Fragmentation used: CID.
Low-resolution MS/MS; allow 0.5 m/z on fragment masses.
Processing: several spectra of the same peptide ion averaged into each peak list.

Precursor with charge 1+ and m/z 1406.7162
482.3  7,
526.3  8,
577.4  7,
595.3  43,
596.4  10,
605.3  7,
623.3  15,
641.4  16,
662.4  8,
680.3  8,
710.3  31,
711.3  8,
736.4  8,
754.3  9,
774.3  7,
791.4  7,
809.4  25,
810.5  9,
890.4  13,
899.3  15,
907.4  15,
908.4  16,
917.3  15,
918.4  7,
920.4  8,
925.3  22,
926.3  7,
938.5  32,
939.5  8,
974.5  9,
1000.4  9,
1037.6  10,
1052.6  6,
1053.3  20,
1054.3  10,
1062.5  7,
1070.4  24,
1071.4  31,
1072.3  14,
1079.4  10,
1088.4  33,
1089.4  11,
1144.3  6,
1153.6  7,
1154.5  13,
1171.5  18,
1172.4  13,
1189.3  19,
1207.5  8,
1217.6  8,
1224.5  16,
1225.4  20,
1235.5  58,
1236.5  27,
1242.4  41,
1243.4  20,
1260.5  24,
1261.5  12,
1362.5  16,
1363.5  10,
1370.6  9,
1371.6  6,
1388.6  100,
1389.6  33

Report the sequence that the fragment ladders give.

Neutral mass 1405.709 Da (precursor m/z 1406.7162, 1+).

y series (read from the C-terminus; start 19.018, water plus a proton):
y 595.3: +576.3 = a stretch that the mass alone does not identify
y 710.3: +115.0 = D
y 809.4: +99.1 = V
y 938.5: +129.1 = E
y 1037.6: +99.1 = V
y 1235.5: +197.9 = maybe P + T, or V + V; order not shown
Final y -> MH+: 171.2 = maybe G + N; order not shown

Reading the b ions from the N-terminus, with a proton (1.007) as the start:
b 925.3: +924.3 = a stretch that the mass alone does not identify
b 1088.4: +163.1 = Y
b 1189.3: +100.9 = T
b 1260.5: +71.2 = A
Spacing between the final b ion and MH+ minus water: 128.2 = K/Q

Given the precursor mass, the b ion at 925.3 and the y ion at 595.3 break bonds that are 112.9 apart: L/I

These singly charged ions give only part of the sequence: [171.2 Da][197.9 Da]VEVDLYTA(K/Q). L stands for leucine or isoleucine, which have the same mass.

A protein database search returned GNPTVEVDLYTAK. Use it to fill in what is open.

- GN: calculated 171.064, observed 171.2
- PT: calculated 198.100, observed 197.9
The whole peptide comes to 1405.709 Da, against 1405.709 measured.

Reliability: confident, 99%
Fragment annotation:
y5: 595.3
y6: 710.3
y7: 809.4
y8: 938.5
y9: 1037.6
y11: 1235.5
b9: 925.3
b10: 1088.4
b11: 1189.3
b12: 1260.5
b9-H2O: 907.4
b10-H2O: 1070.4
b10-NH3: 1071.4
b11-H2O: 1171.5
b12-H2O: 1242.4
p-H2O: 1388.6
y5 13C: 596.4
y6 13C: 711.3
y7 13C: 810.5
b9 13C: 926.3
y8 13C: 939.5
b10-NH3 13C: 1072.3
b10 13C: 1089.4
b11-H2O 13C: 1172.4
y11 13C: 1236.5
b12-H2O 13C: 1243.4
b12 13C: 1261.5